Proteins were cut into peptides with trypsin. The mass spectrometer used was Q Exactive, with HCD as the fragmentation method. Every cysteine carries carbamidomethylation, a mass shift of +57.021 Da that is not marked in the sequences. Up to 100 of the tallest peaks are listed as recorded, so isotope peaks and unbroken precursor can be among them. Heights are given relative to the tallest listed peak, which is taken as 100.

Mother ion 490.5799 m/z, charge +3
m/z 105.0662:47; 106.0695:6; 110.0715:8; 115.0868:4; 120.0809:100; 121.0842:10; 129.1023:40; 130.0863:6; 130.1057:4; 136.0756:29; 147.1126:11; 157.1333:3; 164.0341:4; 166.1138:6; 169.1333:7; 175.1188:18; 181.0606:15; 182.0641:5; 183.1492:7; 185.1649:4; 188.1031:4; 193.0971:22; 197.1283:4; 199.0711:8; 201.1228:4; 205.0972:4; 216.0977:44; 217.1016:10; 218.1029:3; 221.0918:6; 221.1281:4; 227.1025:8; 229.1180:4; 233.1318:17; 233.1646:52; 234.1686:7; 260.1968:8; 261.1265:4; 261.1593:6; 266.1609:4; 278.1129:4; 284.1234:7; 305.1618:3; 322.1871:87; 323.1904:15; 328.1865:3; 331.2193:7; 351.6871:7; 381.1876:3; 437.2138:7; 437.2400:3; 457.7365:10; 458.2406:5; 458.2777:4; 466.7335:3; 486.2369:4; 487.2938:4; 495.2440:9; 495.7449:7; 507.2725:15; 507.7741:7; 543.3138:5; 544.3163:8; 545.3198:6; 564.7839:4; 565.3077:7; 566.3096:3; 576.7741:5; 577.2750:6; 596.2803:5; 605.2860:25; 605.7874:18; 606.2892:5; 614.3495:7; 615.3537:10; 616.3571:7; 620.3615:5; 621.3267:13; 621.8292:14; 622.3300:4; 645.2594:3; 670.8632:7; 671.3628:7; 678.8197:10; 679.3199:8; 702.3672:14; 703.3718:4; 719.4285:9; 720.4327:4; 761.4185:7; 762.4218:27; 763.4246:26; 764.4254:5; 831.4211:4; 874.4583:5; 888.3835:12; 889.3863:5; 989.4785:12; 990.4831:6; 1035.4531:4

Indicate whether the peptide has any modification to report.
Modifications to report: none.

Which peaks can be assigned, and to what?
  110.0715 imm. H
  120.0809 imm. F
  121.0842 imm. F isotope
  136.0756 imm. Y
  175.1188 y1
  193.0971 GY-CO internal
  205.0972 FG internal
  221.0918 GY internal
  233.1646 a2
  234.1686 a2 isotope
  261.1593 b2
  266.1609 HK internal
  278.1129 GYG internal
  305.1618 y2-NH3
  322.1871 y2
  323.1904 y2 isotope
  351.6871 y5++
  381.1876 HKD internal
  437.2138 y3
  466.7335 y7++
  486.2369 y8-H2O++
  495.2440 y8++
  495.7449 y8++ isotope
  565.3077 y4
  566.3096 y4 isotope
  576.7741 y9++
  577.2750 y9++ isotope
  596.2803 y10-H2O++
  605.2860 y10++
  605.7874 y10++ isotope
  606.2892 y10++ 2nd isotope
  678.8197 y11++
  679.3199 y11++ isotope
  702.3672 y5
  703.3718 y5 isotope
  989.4785 y8
  990.4831 y8 isotope

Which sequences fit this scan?
LFGYGTEHKDFR
How sure: 0.99

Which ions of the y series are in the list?
y1, y2, y3, y4, y5, y7, y8, y9, y10 and y11.